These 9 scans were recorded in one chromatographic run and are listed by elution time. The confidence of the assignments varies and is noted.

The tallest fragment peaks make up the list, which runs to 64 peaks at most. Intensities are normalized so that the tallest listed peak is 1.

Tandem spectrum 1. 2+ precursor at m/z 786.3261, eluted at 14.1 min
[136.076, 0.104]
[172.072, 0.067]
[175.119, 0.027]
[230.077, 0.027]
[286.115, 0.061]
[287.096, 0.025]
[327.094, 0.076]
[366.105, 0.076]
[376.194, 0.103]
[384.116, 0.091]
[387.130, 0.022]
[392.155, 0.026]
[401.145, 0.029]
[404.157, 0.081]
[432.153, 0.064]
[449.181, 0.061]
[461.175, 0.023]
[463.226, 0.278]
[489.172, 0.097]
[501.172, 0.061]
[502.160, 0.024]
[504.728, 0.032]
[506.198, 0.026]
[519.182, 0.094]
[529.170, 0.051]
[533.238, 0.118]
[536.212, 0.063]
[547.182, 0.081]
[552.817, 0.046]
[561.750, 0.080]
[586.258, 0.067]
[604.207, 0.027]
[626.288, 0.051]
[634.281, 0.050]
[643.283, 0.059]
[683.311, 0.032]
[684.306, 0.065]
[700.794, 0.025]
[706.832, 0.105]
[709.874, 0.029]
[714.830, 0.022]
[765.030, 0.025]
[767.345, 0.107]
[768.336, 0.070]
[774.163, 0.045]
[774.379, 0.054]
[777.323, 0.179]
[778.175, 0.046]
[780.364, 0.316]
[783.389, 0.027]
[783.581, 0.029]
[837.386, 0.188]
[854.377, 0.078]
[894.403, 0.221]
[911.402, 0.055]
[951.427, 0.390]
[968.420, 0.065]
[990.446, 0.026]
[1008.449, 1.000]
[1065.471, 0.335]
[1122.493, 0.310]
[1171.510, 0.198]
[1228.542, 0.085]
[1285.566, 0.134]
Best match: GNDGGYGGGGPGYSGGSR [very high]
Intensity explained: 61%; Organism: Homo sapiens
Identified fragments: [(136.076, "imm. Y"), (172.072, "b2"), (175.119, "y1"), (230.077, "int ND"), (287.096, "b3"), (327.094, "b4-NH3"), (376.194, "y4"), (384.116, "b5-NH3"), (401.145, "b5"), (463.226, "y5"), (504.728, "y12 2+"), (547.182, "b6-NH3"), (586.258, "y13 2+"), (604.207, "b7-NH3"), (626.288, "y6"), (634.281, "y15-H2O 2+"), (643.283, "y15 2+"), (683.311, "y7"), (700.794, "y16 2+"), (777.323, "p-H2O 2+"), (780.364, "y8"), (837.386, "y9"), (894.403, "y10"), (951.427, "y11"), (990.446, "y12-H2O"), (1008.449, "y12"), (1171.510, "y13"), (1228.542, "y14"), (1285.566, "y15")]

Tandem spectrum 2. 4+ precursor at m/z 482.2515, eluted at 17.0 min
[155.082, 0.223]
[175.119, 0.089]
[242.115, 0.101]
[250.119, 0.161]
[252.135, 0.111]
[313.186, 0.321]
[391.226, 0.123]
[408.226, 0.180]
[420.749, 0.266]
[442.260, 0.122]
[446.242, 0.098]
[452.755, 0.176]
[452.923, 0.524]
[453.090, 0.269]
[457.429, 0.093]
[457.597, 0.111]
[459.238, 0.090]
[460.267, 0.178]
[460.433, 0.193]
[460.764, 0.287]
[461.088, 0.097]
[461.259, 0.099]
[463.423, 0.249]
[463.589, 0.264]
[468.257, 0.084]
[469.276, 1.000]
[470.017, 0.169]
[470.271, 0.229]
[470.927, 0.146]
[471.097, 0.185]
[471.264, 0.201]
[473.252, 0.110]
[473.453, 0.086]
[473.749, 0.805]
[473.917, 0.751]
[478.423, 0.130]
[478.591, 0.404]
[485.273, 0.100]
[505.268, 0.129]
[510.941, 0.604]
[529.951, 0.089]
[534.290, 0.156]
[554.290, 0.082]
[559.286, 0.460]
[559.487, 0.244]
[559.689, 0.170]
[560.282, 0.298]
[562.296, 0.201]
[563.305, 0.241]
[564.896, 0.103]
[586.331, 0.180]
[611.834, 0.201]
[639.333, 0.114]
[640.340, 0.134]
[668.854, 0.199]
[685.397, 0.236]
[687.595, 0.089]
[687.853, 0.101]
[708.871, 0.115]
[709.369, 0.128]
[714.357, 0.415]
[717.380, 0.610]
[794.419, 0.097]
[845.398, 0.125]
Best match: SGPPGPPGGPGMPPGGR[+28.0313]GRGR [low]; else SGPPGPPGGPGMPPGGRGR[+28.0313]GR [low]
Organism: Homo sapiens
Identified fragments (top candidate): [(175.119, "y1"), (242.115, "b3"), (252.135, "int GPP"), (313.186, "y9 3+"), (408.226, "y12 3+"), (420.749, "y8 2+"), (446.242, "y14 3+"), (460.764, "y9-NH3 2+"), (469.276, "y9 2+"), (478.591, "y15 3+"), (510.941, "y16 3+"), (529.951, "y17 3+"), (562.296, "y18 3+"), (563.305, "y11 2+"), (611.834, "y12 2+"), (640.340, "y13 2+"), (668.854, "y14 2+"), (708.871, "y15-NH3 2+"), (709.369, "y15-NH3 2+ iso1"), (717.380, "y15 2+"), (794.419, "y17 2+")]

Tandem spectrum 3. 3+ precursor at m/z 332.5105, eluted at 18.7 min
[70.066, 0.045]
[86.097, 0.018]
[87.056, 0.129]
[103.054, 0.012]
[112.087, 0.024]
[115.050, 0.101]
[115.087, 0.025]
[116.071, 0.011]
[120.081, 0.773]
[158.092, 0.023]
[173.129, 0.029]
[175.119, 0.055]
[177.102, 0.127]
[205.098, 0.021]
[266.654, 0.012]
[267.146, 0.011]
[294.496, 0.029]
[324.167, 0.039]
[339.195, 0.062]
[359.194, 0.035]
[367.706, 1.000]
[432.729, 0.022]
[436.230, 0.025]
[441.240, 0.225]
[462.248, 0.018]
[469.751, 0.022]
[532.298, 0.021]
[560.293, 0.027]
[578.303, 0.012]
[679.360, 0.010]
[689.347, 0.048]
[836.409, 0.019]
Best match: GGFGGR[+28.0313]GGFR [high]
Intensity explained: 90%; Organism: Homo sapiens
Identified fragments: [(87.056, "a2"), (112.087, "imm. R-NH3"), (115.050, "b2"), (120.081, "imm. F"), (158.092, "y1-NH3"), (175.119, "y1"), (177.102, "int GF-CO"), (205.098, "int GF"), (294.496, "y8 3+"), (339.195, "y6 2+"), (359.194, "y7-NH3 2+"), (367.706, "y7 2+"), (432.729, "y8-NH3 2+"), (436.230, "y4"), (441.240, "y8 2+"), (469.751, "y9 2+"), (532.298, "a6"), (560.293, "b6")]

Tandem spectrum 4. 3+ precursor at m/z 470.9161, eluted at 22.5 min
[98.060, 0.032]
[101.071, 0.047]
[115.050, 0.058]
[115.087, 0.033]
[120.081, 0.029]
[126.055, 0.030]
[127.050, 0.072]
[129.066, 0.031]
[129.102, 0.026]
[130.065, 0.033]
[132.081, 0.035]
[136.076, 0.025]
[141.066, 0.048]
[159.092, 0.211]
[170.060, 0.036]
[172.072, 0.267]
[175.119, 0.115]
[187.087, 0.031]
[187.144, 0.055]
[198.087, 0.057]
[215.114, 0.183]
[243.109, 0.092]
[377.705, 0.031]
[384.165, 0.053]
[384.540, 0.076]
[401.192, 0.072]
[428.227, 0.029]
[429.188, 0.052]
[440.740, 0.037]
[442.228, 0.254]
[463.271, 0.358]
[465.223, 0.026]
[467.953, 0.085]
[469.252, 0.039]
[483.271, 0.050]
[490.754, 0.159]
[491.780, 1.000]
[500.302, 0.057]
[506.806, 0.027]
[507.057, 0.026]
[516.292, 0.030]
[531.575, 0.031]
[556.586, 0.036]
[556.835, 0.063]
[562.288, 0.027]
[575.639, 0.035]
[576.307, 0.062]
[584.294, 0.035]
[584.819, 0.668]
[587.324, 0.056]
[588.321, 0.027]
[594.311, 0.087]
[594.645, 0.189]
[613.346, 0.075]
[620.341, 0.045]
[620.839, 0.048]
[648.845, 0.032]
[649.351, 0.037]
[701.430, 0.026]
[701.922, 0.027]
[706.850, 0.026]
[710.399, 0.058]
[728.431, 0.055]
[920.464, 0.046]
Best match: GGGAWGPGR[+28.0313]GGAGGLR [low]
Identified fragments: [(101.071, "int GA-CO"), (115.050, "b2"), (129.066, "int GA"), (159.092, "imm. W"), (172.072, "b3"), (175.119, "y1"), (215.114, "a4"), (243.109, "b4"), (401.192, "a5"), (429.188, "b5"), (463.271, "y10 2+"), (483.271, "y11-NH3 2+"), (491.780, "y11 2+"), (576.307, "y12-NH3 2+"), (584.819, "y12 2+"), (587.324, "y7"), (620.341, "y13 2+"), (620.839, "y13 2+ iso1"), (648.845, "y14 2+"), (649.351, "y14 2+ iso1")]

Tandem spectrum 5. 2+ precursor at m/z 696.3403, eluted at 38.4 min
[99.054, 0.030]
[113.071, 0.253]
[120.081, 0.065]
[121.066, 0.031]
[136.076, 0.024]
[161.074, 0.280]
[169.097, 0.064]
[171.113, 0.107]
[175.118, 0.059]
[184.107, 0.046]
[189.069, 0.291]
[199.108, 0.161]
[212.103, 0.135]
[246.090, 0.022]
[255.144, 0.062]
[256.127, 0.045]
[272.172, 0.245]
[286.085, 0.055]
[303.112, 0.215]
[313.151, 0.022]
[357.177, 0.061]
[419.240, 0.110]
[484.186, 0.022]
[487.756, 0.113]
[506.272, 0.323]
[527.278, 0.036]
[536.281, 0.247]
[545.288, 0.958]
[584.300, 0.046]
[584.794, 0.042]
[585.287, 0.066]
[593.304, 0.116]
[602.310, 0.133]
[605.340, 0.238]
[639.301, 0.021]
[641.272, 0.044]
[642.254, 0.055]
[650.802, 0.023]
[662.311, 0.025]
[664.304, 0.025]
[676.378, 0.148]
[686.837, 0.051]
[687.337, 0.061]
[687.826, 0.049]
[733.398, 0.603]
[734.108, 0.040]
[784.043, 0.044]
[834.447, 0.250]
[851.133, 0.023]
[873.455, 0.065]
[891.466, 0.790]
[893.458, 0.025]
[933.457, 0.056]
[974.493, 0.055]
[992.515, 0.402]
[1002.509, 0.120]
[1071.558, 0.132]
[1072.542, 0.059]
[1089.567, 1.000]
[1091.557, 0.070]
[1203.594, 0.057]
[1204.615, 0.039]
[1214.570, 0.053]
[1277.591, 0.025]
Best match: GMNPTGTGAVSFPR [very high]
Intensity explained: 85%; Organism: Homo sapiens
Identified fragments: [(120.081, "imm. F"), (161.074, "a2"), (171.113, "int AV"), (175.118, "y1"), (184.107, "int NP-CO"), (189.069, "b2"), (199.108, "int PT"), (212.103, "int NP"), (246.090, "int MN"), (255.144, "y2-NH3"), (256.127, "int PTG"), (272.172, "y2"), (286.085, "b3-NH3"), (303.112, "b3"), (313.151, "int NPT"), (357.177, "int PTGT"), (419.240, "y3"), (484.186, "b5-NH3"), (487.756, "y10-H2O 2+"), (506.272, "y4"), (536.281, "y11-H2O 2+"), (545.288, "y11 2+"), (593.304, "y12-H2O 2+"), (602.310, "y12 2+"), (605.340, "y5"), (641.272, "b7-H2O"), (642.254, "b7-NH3"), (676.378, "y6"), (687.337, "p-H2O 2+"), (687.826, "p-NH3 2+"), (733.398, "y7"), (834.447, "y8"), (873.455, "y9-H2O"), (891.466, "y9"), (992.515, "y10"), (1071.558, "y11-H2O"), (1072.542, "y11-NH3"), (1089.567, "y11")]

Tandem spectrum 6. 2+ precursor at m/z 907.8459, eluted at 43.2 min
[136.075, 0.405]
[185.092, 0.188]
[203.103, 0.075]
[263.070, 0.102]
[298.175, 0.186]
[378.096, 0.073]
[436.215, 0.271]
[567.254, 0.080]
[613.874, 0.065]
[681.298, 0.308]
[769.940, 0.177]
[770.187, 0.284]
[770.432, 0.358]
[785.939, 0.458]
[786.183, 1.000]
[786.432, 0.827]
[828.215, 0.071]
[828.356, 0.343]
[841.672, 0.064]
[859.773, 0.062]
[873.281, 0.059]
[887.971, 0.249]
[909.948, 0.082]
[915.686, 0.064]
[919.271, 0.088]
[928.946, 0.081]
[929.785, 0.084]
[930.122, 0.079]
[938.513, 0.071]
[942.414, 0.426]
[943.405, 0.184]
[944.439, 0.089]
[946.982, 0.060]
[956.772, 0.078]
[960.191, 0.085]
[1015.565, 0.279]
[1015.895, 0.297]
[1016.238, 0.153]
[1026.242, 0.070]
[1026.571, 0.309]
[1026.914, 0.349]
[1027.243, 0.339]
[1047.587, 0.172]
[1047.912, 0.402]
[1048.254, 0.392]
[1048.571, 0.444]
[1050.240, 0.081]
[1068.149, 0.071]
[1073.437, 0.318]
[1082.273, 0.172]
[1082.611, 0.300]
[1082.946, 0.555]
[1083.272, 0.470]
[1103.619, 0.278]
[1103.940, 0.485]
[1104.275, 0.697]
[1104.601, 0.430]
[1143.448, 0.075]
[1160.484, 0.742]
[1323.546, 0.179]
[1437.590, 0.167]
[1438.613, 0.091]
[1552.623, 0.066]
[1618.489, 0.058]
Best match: M[+15.9949]DDGGYSMNFNMSSSR [very high]
Intensity explained: 19%
Identified fragments: [(136.075, "imm. Y"), (263.070, "b2"), (378.096, "b3"), (436.215, "y4"), (567.254, "y5"), (681.298, "y6"), (873.281, "b8"), (942.414, "y8"), (1143.448, "y10-NH3"), (1160.484, "y10"), (1323.546, "y11"), (1437.590, "y13"), (1552.623, "y14")]

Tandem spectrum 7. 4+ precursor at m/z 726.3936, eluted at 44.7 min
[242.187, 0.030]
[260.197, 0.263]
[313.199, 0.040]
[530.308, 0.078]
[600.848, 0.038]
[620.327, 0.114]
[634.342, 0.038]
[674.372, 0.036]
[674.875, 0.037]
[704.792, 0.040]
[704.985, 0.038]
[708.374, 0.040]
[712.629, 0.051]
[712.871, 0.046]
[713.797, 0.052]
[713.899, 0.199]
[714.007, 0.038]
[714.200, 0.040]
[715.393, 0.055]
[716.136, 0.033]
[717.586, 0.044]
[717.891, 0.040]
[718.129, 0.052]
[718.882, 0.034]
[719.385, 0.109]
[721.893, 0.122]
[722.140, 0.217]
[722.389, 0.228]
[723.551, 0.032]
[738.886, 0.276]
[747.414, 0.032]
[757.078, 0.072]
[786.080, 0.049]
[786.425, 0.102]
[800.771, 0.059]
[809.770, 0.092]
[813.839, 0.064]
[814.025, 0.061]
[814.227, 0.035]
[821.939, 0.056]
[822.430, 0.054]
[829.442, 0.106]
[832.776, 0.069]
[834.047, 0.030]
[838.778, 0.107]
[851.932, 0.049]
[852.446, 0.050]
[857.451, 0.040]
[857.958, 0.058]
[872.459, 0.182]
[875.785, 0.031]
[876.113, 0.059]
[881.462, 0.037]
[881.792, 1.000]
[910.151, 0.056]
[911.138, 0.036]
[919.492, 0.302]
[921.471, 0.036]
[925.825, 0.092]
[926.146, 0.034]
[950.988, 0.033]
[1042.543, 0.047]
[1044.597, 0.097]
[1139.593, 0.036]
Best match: GLR[+28.0313]GRGPPPSWASEPERPSILSASELK [low]; else GLRGR[+28.0313]GPPPSWASEPERPSILSASELK [low]
Organism: Homo sapiens
Identified fragments (top candidate): [(242.187, "y2-H2O"), (260.197, "y2"), (313.199, "b6 2+"), (600.848, "y11 2+"), (620.327, "b17 3+"), (634.342, "y6"), (674.372, "b13 2+"), (674.875, "b13 2+ iso1"), (713.899, "y13 2+"), (719.385, "b20 3+"), (721.893, "p-H2O 4+"), (722.140, "p-NH3 4+"), (722.389, "p-NH3 4+ iso1"), (738.886, "b14 2+"), (747.414, "y7"), (757.078, "b21 3+"), (786.080, "b22 3+"), (809.770, "b23 3+"), (821.939, "y15 2+"), (838.778, "b24 3+"), (851.932, "b16 2+"), (857.451, "y16 2+"), (857.958, "y16 2+ iso1"), (881.792, "b25 3+"), (919.492, "b26 3+"), (921.471, "b17-NH3 2+"), (1042.543, "y19 2+"), (1044.597, "y10"), (1139.593, "y21 2+")]

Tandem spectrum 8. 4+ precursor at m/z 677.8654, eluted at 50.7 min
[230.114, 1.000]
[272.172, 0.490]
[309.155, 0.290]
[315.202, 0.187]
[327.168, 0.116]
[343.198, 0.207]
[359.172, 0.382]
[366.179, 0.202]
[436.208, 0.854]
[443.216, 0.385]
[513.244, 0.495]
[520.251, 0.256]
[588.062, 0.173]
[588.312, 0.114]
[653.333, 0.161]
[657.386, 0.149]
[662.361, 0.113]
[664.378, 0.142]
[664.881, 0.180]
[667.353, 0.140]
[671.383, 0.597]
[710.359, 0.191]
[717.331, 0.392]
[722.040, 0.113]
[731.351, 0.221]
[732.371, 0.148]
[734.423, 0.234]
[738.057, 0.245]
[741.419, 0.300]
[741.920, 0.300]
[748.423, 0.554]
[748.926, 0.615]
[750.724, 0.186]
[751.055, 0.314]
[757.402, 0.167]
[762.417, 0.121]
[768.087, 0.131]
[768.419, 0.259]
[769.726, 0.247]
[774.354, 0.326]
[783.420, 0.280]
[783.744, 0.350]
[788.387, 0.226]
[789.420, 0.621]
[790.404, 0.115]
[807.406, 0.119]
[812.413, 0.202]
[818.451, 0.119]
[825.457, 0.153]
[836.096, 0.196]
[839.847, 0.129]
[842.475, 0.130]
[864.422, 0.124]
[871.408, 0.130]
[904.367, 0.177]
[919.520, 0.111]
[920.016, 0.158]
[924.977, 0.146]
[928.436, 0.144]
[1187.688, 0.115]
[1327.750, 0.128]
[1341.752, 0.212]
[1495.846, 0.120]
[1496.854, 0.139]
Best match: TGALPGPGPLSNPR[+28.0313]LGGLPGPGPM[+15.9949]SNPR [very low]
Identified fragments: [(230.114, "b3"), (272.172, "y2"), (309.155, "int PGPG"), (315.202, "a4"), (343.198, "b4"), (359.172, "y6 2+"), (436.208, "y8 2+"), (513.244, "y10 2+"), (653.333, "y6-CH4SO"), (710.359, "y7-CH4SO"), (717.331, "y6"), (738.057, "y22 3+"), (748.423, "b16-H2O 2+"), (748.926, "b16-NH3 2+"), (774.354, "y7"), (789.420, "y24 3+"), (807.406, "y8-CH4SO"), (842.475, "b18 2+"), (871.408, "y8"), (919.520, "b20 2+"), (920.016, "b20 2+ iso1"), (928.436, "y9"), (1495.846, "b16-H2O"), (1496.854, "b16-H2O iso1")]

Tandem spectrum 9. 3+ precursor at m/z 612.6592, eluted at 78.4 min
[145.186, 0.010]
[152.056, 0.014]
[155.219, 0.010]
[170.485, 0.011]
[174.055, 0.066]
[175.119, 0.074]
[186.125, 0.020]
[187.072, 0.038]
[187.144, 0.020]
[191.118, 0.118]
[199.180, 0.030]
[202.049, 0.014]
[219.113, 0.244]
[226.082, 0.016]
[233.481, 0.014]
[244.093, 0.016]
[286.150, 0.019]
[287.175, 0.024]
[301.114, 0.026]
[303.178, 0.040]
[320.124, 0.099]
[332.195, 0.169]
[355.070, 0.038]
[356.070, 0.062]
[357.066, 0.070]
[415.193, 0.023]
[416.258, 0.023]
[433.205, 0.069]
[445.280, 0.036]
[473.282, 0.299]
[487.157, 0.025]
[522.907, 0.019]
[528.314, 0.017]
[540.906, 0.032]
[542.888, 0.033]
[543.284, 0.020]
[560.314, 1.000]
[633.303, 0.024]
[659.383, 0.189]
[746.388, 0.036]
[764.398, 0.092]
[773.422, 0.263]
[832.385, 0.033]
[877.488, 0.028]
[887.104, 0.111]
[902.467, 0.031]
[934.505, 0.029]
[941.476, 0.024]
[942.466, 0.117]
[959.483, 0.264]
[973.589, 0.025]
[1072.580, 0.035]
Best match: FALITW[+31.9898]IGENVSGLQR [high]
Intensity explained: 82%; Organism: Homo sapiens
Identified fragments: [(175.119, "y1"), (187.072, "int GE"), (191.118, "a2"), (219.113, "b2"), (226.082, "int EN-H2O"), (244.093, "int EN"), (286.150, "y2-NH3"), (301.114, "int GEN"), (303.178, "y2"), (320.124, "int TW[+31.9898]"), (332.195, "b3"), (416.258, "y3"), (433.205, "int ITW[+31.9898]"), (445.280, "b4"), (473.282, "y4"), (528.314, "b5-H2O"), (543.284, "y5-NH3"), (560.314, "y5"), (659.383, "y6"), (746.388, "b6-H2O"), (764.398, "b6"), (773.422, "y7"), (877.488, "b7"), (902.467, "y8"), (934.505, "b8"), (941.476, "y9-H2O"), (942.466, "y9-NH3"), (959.483, "y9"), (1072.580, "y10")]

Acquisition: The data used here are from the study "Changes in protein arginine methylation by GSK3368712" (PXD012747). The biological material was derived from Homo sapiens. Digestion of the proteins employed trypsin. Fragmentation was done with HCD.